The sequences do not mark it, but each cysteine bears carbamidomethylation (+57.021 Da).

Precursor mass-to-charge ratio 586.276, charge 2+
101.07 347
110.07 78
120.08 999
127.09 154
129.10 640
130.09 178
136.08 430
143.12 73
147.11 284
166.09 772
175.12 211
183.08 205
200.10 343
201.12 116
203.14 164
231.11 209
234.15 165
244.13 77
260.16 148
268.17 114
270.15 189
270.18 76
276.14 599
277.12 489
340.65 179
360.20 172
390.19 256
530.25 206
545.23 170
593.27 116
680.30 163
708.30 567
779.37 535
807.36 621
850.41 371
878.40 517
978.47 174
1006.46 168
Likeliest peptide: DSGREYVAQF
ID confidence: 99%
Calculated monoisotopic mass: 1170.5306 Da; Species: Equus caballus; Precursor neutral mass: 1170.537 Da; Cleavage: one end was not made by the enzyme
Annotated peaks: 101.07 -> Q immonium, 120.08 -> F immonium, 136.08 -> Y immonium, 166.09 -> y1, 200.10 -> internal-AQ, 276.14 -> y2-H2O, 277.12 -> y2-NH3, 545.23 -> b5, 680.30 -> a6, 708.30 -> b6, 779.37 -> a7, 807.36 -> b7, 850.41 -> a8, 878.40 -> b8, 978.47 -> a9, 1006.46 -> b9

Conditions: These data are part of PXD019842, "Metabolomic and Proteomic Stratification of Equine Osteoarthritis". Sample organism: Equus caballus. Sample conditions: material: synovial fluid; extract: ProteoMiner depleted. Enzymatic digestion was performed using trypsin. For these measurements the instrument was Q Exactive.